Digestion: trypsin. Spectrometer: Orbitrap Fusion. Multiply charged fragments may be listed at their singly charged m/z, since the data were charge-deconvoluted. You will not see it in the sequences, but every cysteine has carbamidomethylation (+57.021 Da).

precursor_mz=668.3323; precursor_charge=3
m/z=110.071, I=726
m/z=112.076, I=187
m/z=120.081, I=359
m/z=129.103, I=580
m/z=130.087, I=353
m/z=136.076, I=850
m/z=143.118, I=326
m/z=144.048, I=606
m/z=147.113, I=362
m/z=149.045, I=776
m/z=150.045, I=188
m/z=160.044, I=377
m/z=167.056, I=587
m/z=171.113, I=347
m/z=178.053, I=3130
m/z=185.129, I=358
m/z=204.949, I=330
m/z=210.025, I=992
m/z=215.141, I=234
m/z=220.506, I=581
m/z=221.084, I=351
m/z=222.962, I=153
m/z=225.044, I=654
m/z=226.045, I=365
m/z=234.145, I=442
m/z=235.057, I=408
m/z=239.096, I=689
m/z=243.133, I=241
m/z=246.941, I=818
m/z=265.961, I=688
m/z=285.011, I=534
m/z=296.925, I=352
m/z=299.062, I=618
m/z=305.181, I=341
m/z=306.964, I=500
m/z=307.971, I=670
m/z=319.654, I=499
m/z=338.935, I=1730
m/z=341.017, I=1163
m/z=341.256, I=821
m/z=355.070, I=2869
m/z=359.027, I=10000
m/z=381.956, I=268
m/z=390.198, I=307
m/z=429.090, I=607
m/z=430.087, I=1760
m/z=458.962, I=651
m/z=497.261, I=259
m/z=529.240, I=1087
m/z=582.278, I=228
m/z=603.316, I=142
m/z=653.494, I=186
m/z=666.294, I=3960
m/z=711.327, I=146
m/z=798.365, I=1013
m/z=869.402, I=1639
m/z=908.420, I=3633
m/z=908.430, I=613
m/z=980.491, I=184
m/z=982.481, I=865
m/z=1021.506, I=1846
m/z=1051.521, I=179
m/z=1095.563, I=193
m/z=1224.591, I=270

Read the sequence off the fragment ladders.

A neutral mass of 2001.975 Da follows from the precursor at m/z 668.3323 with charge 3+.

y series, reading in from the C-terminus, initial value water plus a proton (19.018):
y1 147.113: +128.095 = K
y2 234.145: +87.032 = S
y3 305.181: +71.036 = A
y5 582.278: +277.097 = a mass that would fit N + Y
y6 711.327: +129.049 = E
y7 798.365: +87.038 = S
y8 869.402: +71.037 = A
y9 982.481: +113.079 = L/I
y10 1095.563: +113.082 = L/I
y11 1224.591: +129.028 = E
From the final y ion to the full peptide (MH+): 778.39 = residues left unassigned

Reading from the N-terminal end, the b series starts at a proton (1.007):
b ion 529.240: +528.233 = residues left unassigned
b ion 666.294: +137.054 = H
b ion 908.420: +242.126 = a mass that would fit E + L/I, or K + N
b ion 1021.506: +113.086 = L/I

From b 666.294, y 1224.591 and the neutral mass: 113.10 = L/I

Result: (528.233 Da)HLELLASE(277.097 Da)ASK, incomplete where a mass is shown. L stands for leucine or isoleucine, which have the same mass.

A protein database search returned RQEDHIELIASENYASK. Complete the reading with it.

RQED weighs 528.229, for the gap of 528.233.
NY weighs 277.106, for the gap of 277.097.
Peptide mass: 2001.976 Da (calculated).

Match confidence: near certain
Fragment matches: 147.113 y1 +K | 234.145 y2 +S | 305.181 y3 +A | 582.278 y5 +NY | 711.327 y6 +E | 798.365 y7 +S | 869.402 y8 +A | 982.481 y9 +I | 1095.563 y10 +L | 1224.591 y11 +E | 529.240 b4 | 666.294 b5 +H | 390.198 b6 2+ +I | 908.420 b7 +E | 1021.506 b8 +L | 603.316 b10 2+ +IA | 129.103 y1-H2O | 130.087 y1-NH3 | 110.071 immonium H | 136.076 immonium Y